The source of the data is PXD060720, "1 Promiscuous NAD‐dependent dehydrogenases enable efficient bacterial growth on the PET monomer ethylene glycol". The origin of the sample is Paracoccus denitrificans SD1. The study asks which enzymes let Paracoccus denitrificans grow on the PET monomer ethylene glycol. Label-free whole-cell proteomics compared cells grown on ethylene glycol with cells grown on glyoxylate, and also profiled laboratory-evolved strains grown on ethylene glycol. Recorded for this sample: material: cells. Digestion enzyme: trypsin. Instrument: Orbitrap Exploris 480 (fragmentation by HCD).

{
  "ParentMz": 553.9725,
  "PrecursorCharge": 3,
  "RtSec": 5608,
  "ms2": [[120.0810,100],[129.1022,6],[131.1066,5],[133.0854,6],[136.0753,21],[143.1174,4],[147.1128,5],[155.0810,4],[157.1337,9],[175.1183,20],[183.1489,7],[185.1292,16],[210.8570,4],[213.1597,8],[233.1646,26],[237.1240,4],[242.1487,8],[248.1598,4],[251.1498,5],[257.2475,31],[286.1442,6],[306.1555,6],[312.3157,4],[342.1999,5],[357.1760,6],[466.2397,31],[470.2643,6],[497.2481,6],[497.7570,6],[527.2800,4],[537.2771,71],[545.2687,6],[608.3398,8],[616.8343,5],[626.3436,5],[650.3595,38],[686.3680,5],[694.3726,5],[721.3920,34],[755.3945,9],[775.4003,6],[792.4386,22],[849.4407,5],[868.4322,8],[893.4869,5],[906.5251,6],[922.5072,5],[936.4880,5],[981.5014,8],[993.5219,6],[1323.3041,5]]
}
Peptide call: EGVLQVELAALAYQR (prob. 0.99)
Chemical formula: C74H122N20O23; Monoisotopic mass: 1658.8992 Da; Mass error: -2.1 ppm; Bonds covered: 10 of 14; Organism: Paracoccus denitrificans; Residues the ladder does not order: E1-V3, L4-Q5, Y13-Q14
Peak assignments: 136.08 is Y immonium, 157.13 is int LA-CO, 175.12 is y1, 185.13 is int LA, 213.16 is int VL, 242.15 is int LQ, 286.14 is b3, 342.20 is int VEL, 357.18 is int QVE, 466.24 is y3, 527.28 is b5, 537.28 is y4, 608.34 is b6-H2O, 626.34 is b6, 650.36 is y5, 721.39 is y6, 755.39 is b7, 775.40 is y7-NH3, 792.44 is y7, 993.52 is b10-NH3